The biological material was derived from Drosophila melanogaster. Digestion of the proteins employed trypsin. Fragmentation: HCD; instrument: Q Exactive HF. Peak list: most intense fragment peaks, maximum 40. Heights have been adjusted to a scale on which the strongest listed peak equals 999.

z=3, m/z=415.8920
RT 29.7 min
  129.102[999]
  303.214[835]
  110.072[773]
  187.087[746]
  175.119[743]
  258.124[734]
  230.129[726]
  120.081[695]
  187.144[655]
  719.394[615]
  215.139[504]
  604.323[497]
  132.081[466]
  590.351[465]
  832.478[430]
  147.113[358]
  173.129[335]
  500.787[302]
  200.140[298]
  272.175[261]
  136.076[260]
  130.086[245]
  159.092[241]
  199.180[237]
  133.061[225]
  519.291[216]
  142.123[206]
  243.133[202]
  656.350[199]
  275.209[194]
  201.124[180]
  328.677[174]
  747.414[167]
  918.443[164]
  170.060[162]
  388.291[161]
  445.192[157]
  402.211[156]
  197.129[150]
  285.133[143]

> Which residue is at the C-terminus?
R (arginine).

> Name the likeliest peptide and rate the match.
{"LTLDFHTN[Deamidated]KR": "high"}

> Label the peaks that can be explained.
imm H at 110.072, imm F at 120.081, y1 at 175.119, a2 at 187.144, b2-H2O at 197.129, b2 at 215.139, y2 at 303.214, y5²⁺ at 328.677, y6²⁺ at 402.211, y4 at 519.291, y5 at 656.350, y7 at 918.443

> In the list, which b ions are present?
b2.

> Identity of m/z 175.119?
The ion y1 accounts for m/z 175.119: the last residue (R), charge 1+.